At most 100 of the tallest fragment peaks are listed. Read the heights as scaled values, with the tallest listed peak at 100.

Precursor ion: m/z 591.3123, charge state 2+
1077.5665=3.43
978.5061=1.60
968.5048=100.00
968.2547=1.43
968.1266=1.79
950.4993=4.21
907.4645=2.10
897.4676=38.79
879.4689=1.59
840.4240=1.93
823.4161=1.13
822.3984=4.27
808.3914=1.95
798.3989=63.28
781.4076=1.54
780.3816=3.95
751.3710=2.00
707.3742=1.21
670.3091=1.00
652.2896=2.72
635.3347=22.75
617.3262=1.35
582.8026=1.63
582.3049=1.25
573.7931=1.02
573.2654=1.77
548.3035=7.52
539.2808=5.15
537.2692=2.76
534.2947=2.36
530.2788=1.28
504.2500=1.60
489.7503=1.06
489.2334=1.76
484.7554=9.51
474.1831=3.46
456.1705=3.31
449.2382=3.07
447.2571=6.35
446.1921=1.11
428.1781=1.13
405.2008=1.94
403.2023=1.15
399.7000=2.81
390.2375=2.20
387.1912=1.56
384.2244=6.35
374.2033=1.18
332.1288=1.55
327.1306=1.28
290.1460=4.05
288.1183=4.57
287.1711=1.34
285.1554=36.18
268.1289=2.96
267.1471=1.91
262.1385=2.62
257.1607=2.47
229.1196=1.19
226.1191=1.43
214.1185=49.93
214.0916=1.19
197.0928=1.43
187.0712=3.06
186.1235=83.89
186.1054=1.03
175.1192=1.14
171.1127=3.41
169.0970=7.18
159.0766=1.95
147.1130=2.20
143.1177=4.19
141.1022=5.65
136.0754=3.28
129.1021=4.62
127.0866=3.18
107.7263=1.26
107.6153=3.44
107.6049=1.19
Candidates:
1. NVAVYSTGKDK (near certain, 99%)
Formula: C51H84N14O18 | Precursor mass error: +1.1 ppm | Share of listed intensity explained: 82% | Bonds covered: 10 of 10 | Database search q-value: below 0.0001 | Protein: Prepilin-type N-terminal cleavage/methylation domain-containing protein (Amuc_0745, B2UQ46) | Precursor neutral mass: 1180.610 Da
Annotation:
y1-H2O+	129.1021
imm. Y	136.0754
VA-CO internal	143.1177
y1+	147.1130
TG internal	159.0766
VA internal	171.1127
a2+	186.1235
b2-NH3+	197.0928
b2+	214.1185
a3+	257.1607
y2+	262.1385
b3-H2O+	267.1471
b3-NH3+	268.1289
b3+	285.1554
TGK internal	287.1711
STGK internal	374.2033
b4+	384.2244
y3+	390.2375
y7++	399.7000
y4+	447.2571
y8++	449.2382
y9++	484.7554
y10++	534.2947
y5+	548.3035
parent-H2O++	582.3049
parent-NH3++	582.8026
y6-H2O+	617.3262
y6+	635.3347
y7-H2O+	780.3816
y7+	798.3989
y8+	897.4676
y9-H2O+	950.4993
y9+	968.5048

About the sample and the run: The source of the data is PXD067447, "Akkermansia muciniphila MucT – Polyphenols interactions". The sample was prepared from Akkermansia muciniphila ATCC BAA-835. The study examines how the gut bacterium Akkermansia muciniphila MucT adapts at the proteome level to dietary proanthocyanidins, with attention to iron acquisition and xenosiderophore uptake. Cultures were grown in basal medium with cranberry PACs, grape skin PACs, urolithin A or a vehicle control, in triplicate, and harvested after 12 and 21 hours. Sample details: strain: MucT (ATCC BAA-835); material: cells; medium: basal medium; treatment: vehicle control; time: 12 h. Digestion protease: trypsin. Tandem mass spectra were obtained on Orbitrap Exploris 480 by means of HCD fragmentation.